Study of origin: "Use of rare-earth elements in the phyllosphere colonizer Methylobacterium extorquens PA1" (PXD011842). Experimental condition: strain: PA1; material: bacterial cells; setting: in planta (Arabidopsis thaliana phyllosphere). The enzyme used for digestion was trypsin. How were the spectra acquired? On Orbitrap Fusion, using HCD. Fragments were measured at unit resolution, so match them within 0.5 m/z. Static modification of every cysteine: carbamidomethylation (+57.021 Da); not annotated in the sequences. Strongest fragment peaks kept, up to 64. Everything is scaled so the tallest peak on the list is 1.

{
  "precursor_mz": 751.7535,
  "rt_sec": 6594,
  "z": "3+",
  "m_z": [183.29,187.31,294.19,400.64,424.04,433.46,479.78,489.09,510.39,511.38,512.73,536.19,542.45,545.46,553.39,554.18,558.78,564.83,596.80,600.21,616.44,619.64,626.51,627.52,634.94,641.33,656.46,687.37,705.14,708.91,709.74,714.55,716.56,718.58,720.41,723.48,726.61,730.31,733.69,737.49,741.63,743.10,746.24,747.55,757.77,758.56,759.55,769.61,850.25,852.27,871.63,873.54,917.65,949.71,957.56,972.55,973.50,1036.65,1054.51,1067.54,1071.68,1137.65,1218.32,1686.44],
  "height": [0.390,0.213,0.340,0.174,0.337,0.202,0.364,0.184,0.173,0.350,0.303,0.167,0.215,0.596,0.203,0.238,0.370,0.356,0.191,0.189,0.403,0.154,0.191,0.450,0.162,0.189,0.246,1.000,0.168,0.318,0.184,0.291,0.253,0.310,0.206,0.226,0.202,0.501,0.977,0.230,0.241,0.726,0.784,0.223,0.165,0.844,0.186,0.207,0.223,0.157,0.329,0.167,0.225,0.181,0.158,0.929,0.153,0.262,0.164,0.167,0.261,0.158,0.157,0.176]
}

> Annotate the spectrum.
{"545.46": "y_4", "616.44": "y_5 +A", "687.37": "y_6 +A", "758.56": "y_7 +A", "871.63": "y_8 +I", "972.55": "y_9 +T", "743.10": "y_14++", "656.46": "b_6", "769.61": "b_7 +L", "957.56": "b_9 +MG", "1071.68": "b_10 +N", "536.19": "b_10++", "641.33": "b_12++ +PI", "746.24": "p-H2O+++", "759.55": "y_7 isotope", "973.50": "y_9 isotope"}

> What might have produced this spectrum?
IITVNDLMGNPITIAAAAIWR
Chance of being right: 99%
Runners-up: nothing close

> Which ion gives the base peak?
Ion: y_6. m/z: 687.37. Corresponds to the last 6 residues (AAAIWR), charge 1+.

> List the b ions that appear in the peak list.
b6, b7, b9, b10 and b12.

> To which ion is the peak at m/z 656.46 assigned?
The annotation at m/z 656.46 is b_6, which stands for the first 6 residues (IITVND), charge 1+.

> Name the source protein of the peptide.
SPFH domain-containing protein (KEC54_17270, A0AAX3W9V2), residues 119 to 139; the same sequence is also encoded elsewhere (other genes: 2).